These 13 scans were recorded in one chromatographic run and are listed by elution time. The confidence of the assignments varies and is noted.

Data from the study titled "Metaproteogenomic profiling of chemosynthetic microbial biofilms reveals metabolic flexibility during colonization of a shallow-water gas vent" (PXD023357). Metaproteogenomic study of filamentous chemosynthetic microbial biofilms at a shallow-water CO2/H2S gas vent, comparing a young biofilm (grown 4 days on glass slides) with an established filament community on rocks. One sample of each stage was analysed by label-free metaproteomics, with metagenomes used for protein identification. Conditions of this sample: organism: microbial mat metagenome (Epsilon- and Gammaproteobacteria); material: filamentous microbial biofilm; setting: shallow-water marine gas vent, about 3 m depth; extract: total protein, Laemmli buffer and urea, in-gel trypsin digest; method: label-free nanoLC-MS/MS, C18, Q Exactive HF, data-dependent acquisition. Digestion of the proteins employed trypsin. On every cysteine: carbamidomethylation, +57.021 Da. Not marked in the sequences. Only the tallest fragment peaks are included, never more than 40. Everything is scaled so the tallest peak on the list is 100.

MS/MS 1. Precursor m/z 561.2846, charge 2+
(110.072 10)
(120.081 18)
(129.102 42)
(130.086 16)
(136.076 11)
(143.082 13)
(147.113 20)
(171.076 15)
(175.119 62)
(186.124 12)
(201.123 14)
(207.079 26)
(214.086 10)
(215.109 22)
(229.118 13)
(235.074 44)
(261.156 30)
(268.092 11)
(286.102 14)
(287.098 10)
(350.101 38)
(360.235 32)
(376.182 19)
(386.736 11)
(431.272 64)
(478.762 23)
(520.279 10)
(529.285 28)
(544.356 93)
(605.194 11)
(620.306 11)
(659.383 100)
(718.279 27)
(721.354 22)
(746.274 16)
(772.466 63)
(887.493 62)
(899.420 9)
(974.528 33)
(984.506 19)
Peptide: M[+15.9949]SDLN[+0.9840]LAGKR
Match confidence: secure
Monoisotopic mass: 1120.5547 Da | Precursor mass error: -0.0 ppm | Residues the ladder does not order: G8-K9
Annotation:
b2-CH4SO 171.076
y1 175.119
int GK 186.124
int DL-CO 201.123
a2 207.079
int DL 229.118
b2 235.074
b3-CH4SO 286.102
b3 350.101
y3 360.235
y7 2+ 386.736
y4 431.272
y9-H2O 2+ 478.762
p-CH4SO 2+ 529.285
y5 544.356
y6 659.383
y7 772.466
y8 887.493
y9 974.528

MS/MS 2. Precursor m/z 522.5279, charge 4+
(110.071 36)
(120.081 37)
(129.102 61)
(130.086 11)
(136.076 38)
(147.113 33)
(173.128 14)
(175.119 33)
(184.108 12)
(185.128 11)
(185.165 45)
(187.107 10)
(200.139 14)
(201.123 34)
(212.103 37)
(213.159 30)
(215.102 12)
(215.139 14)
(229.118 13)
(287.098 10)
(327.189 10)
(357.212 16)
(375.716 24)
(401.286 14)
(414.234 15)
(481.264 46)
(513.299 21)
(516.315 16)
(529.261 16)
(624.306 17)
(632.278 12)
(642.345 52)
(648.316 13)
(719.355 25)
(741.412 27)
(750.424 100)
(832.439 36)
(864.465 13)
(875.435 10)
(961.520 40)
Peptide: no reliable match

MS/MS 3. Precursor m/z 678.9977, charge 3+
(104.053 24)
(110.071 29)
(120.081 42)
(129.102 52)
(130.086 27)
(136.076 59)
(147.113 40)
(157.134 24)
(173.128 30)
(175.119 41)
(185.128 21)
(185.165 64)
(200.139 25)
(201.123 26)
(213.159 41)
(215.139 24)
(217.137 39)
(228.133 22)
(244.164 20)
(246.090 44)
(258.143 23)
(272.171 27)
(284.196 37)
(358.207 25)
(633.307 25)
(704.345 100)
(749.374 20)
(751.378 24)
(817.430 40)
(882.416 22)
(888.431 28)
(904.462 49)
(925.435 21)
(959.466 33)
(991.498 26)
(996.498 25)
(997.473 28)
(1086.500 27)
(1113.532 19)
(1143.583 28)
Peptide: VN[+0.9840]ANIGNSATTSSIAEEVEK
Match confidence: uncertain
Alternative assignments: VNANIGN[+0.9840]SATTSSIAEEVEK (outside chance); VNAN[+0.9840]IGNSATTSSIAEEVEK (outside chance)
Annotation, taking the likeliest candidate:
y1-H2O 129.102
y1-NH3 130.086
y1 147.113
a3 258.143
y5 633.307
y6 704.345
y7 817.430
y8 904.462
b10-H2O 925.435
y9 991.498

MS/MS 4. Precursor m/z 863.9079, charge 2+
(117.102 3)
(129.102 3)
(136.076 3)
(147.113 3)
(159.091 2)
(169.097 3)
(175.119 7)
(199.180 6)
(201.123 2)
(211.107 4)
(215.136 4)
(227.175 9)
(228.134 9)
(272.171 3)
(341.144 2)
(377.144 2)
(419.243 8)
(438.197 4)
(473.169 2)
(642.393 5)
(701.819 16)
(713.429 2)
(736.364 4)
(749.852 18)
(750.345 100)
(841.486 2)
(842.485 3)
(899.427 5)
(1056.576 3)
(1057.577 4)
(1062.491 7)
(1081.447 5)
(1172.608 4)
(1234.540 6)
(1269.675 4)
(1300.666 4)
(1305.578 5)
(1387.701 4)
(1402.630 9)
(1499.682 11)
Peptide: VQPPAGN[+0.9840]YYTTDMLR
Match confidence: secure
Monoisotopic mass: 1725.8032 Da | Precursor mass error: -1.1 ppm | Residues the ladder does not order: V1-Q2, G6-N7, T10-D12, M13-L14
Annotation:
imm. Y 136.076
int PA 169.097
y1 175.119
b2-NH3 211.107
b2 228.134
int PAGN[+0.9840] 341.144
y3 419.243
int PPAGN[+0.9840] 438.197
y12 2+ 701.819
y6 736.364
y13 2+ 750.345
y7 899.427
y8 1062.491
y10 1234.540
y11 1305.578
y12 1402.630
y13 1499.682

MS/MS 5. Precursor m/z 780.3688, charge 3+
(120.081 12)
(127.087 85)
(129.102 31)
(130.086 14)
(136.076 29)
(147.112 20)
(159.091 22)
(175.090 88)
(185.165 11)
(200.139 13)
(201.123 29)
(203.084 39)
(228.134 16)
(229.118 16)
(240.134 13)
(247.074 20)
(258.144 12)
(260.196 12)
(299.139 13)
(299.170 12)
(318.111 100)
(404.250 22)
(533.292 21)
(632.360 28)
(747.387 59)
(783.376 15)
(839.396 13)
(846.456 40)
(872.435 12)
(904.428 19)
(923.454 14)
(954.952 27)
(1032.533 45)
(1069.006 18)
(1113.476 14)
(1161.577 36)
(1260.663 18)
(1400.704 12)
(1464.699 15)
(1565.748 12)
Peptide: AMELTN[+0.9840]QTGMVEWVDVEKEK at M+1
Match confidence: favoured
Alternative assignments: AMELTNQ[+0.9840]TGMVEWVDVEKEK at M+1 (outside chance)
Annotation, taking the likeliest candidate:
y1-H2O 129.102
y1-NH3 130.086
y1 147.112
imm. W 159.091
a2 175.090
int VE-CO 201.123
b2 203.084
int VE 229.118
y2-H2O 258.144
y3 404.250
y4 533.292
y5 632.360
y6 747.387
y7 846.456
y8 1032.533
y9 1161.577

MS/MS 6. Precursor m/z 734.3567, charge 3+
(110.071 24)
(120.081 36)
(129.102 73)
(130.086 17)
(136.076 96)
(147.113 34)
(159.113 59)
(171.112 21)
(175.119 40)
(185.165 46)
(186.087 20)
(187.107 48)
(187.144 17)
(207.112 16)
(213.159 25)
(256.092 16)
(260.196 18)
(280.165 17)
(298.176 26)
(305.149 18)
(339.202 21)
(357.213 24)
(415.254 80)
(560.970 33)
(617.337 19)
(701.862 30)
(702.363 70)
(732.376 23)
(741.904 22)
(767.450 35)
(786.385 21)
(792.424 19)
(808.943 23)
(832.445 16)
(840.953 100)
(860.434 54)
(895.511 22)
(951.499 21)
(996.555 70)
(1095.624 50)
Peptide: VLNSAIAN[+0.9840]AENNEGADIDELK
Match confidence: outside chance
Alternative assignments: VLNSAIANAEN[+0.9840]NEGADIDELK (outside chance); VLN[+0.9840]SAIANAENNEGADIDELK (outside chance); VLNSAIANAENN[+0.9840]EGADIDELK (outside chance)
Annotation, taking the likeliest candidate:
y1-H2O 129.102
y1-NH3 130.086
y1 147.113
a2 185.165
b2 213.159
y2 260.196
y6 732.376
y7-NH3 786.385
y8 860.434

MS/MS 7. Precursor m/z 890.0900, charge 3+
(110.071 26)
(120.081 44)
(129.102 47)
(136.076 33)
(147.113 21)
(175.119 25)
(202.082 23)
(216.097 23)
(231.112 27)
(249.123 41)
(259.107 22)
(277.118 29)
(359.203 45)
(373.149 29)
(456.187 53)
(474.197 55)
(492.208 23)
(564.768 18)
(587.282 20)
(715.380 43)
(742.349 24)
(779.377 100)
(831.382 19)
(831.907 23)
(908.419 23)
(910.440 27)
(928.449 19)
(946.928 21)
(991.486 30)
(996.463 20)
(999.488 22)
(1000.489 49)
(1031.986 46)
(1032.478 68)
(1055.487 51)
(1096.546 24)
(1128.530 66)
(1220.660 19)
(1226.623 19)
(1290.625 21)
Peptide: AYHEQLSVAEITN[+0.9840]AVFEPASMMTK
Match confidence: uncertain
Annotation:
imm. H 110.071
imm. F 120.081
y1-H2O 129.102
imm. Y 136.076
y1 147.113
b10 2+ 564.768
b6 742.349
b8-H2O 910.440
b8 928.449
b9 999.488
b10 1128.530

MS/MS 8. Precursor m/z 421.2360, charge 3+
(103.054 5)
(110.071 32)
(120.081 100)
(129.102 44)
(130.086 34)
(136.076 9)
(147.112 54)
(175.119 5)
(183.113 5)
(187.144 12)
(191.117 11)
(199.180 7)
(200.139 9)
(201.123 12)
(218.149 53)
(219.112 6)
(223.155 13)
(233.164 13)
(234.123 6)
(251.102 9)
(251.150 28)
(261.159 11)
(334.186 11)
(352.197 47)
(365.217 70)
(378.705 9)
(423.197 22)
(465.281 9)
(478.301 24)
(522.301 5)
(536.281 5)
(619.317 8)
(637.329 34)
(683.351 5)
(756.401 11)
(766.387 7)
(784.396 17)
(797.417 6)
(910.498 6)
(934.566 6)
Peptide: not identified

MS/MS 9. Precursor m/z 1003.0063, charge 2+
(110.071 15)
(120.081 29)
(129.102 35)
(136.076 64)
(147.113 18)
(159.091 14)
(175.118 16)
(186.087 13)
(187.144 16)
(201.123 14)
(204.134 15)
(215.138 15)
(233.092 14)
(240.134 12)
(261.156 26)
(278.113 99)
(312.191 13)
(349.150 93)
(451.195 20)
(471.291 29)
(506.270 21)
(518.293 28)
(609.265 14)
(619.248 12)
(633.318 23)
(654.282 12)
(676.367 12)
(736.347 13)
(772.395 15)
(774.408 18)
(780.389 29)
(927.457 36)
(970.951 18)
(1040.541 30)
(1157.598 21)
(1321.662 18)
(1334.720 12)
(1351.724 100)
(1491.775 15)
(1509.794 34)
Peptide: no confident match

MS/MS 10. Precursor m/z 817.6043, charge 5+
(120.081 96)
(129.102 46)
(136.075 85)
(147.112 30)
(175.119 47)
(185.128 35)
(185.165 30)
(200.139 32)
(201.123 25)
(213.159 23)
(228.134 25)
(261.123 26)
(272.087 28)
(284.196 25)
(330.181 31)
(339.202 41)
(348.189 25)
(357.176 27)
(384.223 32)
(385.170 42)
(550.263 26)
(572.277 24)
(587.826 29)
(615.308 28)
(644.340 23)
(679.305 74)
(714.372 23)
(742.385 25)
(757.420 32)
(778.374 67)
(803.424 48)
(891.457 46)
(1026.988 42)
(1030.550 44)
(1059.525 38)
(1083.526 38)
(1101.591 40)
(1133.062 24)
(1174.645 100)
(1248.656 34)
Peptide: QVGVPYIVIFLN[+0.9840]KEDQLDDEDKEEMLELVEM[+15.9949]EVR at M+2
Match confidence: favoured
Alternative assignments: QVGVPYIVIFLNKEDQ[+0.9840]LDDEDKEEMLELVEM[+15.9949]EVR at M+2 (outside chance)
Annotation, taking the likeliest candidate:
imm. F 120.081
imm. Y 136.075
y1 175.119
a2 200.139
b2 228.134
int DQL 357.176
b4 384.223
y4 550.263
y5-CH4SO 615.308
b6 644.340
y5 679.305
y6-CH4SO 714.372
b7 757.420
y6 778.374
y7 891.457

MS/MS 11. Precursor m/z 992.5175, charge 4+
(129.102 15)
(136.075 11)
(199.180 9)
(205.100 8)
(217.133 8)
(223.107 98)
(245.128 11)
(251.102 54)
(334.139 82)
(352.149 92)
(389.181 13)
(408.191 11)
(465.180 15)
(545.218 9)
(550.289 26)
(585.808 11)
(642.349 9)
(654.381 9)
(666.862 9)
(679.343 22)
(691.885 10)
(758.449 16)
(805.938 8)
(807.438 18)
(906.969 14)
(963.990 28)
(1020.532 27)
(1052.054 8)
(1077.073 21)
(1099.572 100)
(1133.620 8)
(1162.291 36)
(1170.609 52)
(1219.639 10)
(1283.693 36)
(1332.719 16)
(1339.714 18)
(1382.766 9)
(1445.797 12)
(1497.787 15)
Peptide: NTPVNEGGLGPVKFPLVADLGGSIMDAYGIVHPGNVALR with a sodium ion in place of a proton (+21.982 Da); the site is not settled
Match confidence: uncertain
Annotation:
imm. Y 136.075
y19 2+ 963.990
y20 2+ 1020.532
y24 2+ 1219.639

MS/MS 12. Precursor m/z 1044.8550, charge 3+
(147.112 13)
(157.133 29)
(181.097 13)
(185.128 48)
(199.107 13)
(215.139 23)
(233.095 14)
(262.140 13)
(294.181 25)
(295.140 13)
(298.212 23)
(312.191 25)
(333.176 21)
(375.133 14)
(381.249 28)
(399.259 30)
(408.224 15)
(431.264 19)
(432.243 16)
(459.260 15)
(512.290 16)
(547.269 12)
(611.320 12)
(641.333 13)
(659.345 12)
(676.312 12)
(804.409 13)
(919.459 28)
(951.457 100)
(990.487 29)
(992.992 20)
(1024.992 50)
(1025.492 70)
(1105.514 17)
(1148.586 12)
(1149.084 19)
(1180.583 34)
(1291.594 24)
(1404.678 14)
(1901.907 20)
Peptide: unassigned

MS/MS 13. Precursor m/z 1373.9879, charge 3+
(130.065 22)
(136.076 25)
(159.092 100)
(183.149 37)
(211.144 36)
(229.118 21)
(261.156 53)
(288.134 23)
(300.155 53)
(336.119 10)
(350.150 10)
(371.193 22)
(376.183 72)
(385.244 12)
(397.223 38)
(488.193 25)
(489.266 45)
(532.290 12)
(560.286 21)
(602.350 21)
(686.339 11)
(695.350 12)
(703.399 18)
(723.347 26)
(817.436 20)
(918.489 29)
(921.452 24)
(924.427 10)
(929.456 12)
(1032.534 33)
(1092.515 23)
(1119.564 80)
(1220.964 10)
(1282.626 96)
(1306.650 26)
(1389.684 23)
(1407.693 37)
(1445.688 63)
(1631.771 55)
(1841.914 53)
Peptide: LDAIASN[+0.9840]KDYTLTWWDYGYPIWYYSNTNTLIDGGK at M+1
Match confidence: probable
Monoisotopic mass: 4117.9262 Da | Residues the ladder does not order: L1-D2, I4-N7, K8-D9, T11-L12, W14-Y19, P20-I21, G33-K35
Annotation:
imm. Y 136.076
imm. W 159.092
int PI-CO 183.149
int PI 211.144
b2 229.118
y3 261.156
int TW 288.134
b3 300.155
int DYG 336.119
int WY 350.150
int DAIA 371.193
y4 376.183
int PIW 397.223
int WWD 488.193
y5 489.266
y11 2+ 560.286
y6 602.350
b7 686.339
b13-H2O 2+ 695.350
y7 703.399
y13 2+ 723.347
y8 817.436
y9 918.489
y16 2+ 921.452
b9 929.456
y10 1032.534
b10 1092.515
y11 1119.564
y12 1282.626
b12 1306.650
b13-H2O 1389.684
b13 1407.693
y13 1445.688
y14 1631.771
y16 1841.914